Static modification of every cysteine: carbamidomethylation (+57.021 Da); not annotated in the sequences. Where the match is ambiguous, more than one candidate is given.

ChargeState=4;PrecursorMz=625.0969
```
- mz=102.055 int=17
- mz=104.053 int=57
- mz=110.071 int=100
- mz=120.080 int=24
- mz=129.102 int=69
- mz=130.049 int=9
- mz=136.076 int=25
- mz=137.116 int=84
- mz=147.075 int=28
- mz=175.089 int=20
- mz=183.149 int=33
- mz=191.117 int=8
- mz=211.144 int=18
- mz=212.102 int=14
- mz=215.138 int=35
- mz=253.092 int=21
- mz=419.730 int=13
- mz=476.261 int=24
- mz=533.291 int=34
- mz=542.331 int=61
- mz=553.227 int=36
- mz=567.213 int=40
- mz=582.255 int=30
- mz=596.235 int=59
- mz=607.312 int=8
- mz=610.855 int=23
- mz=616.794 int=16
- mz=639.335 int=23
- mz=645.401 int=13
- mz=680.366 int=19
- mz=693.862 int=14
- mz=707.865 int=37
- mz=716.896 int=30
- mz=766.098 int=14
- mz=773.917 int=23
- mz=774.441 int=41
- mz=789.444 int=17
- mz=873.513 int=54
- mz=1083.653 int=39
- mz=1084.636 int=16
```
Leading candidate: MAKKHLEINPDHPIVETLRQK
Confidence: confident, 99%
Not ruled out: n/a
Modifications: none
Molecular formula: C110H185N33O31S
Calculated mass: 2496.3635 Da
Matched intensity: 65%
Neutral mass: 2496.358 Da
Residues whose order the peaks leave open: A2-K4, H5-E7, P10-D11, P13-I14, T17-K21
Peak annotations:
- 645.401: y5
- 774.441: y6
- 873.513: y7
- 1083.653: y9
- 542.331: y9^2
- 610.855: y10^2
- 716.896: y12^2
- 773.917: y13^2
- 680.366: y17^3
- 789.444: y20^3
- 419.730: b7^2
- 533.291: b9^2
- 639.335: b11^2
- 707.865: b12^2
- 129.102: y1-H2O
- 175.089: a2
- 183.149: internal PI-CO
- 211.144: internal PI
- 212.102: internal NP
- 215.138: internal TL
- 253.092: internal DH
- 102.055: imm E
- 104.053: imm M
- 110.071: imm H

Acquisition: Sampled organism(s): Homo sapiens. Experimental condition: material: cell lysate; method: SILAC, Q Exactive; silac pair: MCF-10A vs MCF-7. Fragmentation | HCD.